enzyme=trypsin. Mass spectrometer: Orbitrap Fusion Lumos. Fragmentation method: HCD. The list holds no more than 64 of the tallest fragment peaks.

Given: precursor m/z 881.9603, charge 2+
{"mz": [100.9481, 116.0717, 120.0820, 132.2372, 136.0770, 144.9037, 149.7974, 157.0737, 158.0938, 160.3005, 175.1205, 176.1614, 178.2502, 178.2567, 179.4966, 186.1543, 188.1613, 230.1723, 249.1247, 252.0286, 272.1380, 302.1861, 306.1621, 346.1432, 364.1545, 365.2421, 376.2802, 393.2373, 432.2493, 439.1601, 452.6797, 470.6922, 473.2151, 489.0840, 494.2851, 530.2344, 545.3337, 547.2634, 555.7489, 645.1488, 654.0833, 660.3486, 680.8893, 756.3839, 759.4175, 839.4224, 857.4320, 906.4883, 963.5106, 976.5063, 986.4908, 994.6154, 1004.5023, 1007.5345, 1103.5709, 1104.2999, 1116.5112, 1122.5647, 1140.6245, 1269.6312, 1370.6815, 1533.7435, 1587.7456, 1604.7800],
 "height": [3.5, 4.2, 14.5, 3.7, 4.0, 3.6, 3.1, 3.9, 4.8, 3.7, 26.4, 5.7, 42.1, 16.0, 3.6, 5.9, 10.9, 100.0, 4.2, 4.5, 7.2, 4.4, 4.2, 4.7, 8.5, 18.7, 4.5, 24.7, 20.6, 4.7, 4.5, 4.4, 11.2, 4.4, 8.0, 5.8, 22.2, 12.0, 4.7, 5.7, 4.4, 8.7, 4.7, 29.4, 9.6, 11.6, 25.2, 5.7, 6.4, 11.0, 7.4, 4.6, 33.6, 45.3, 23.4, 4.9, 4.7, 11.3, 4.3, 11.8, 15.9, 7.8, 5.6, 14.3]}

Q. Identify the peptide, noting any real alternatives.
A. [+229.1629]-YTFDTFVIGNSNR
How sure: very strong

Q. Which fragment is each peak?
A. immonium F at 120.08 | immonium Y at 136.08 | y1-NH3 at 158.09 | y1 at 175.12 | whole tag at 230.17 | int TF at 249.12 | y2-NH3 at 272.14 | int TFD-H2O at 346.14 | int TFD at 364.15 | a1 at 365.24 | b1 at 393.24 | y4-NH3 at 473.22 | b2 at 494.29 | y5-NH3 at 530.23 | y5 at 547.26 | y6 at 660.35 | b4 at 756.38 | y7 at 759.42 | b5-H2O at 839.42 | b5 at 857.43 | y8 at 906.49 | a6 at 976.51 | b6-H2O at 986.49 | b6 at 1004.50 | y9 at 1007.53 | b7 at 1103.57 | y10 at 1122.56 | y11 at 1269.63 | y12 at 1370.68

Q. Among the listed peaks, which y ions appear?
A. y1, y5, y6, y7, y8, y9, y10, y11 and y12.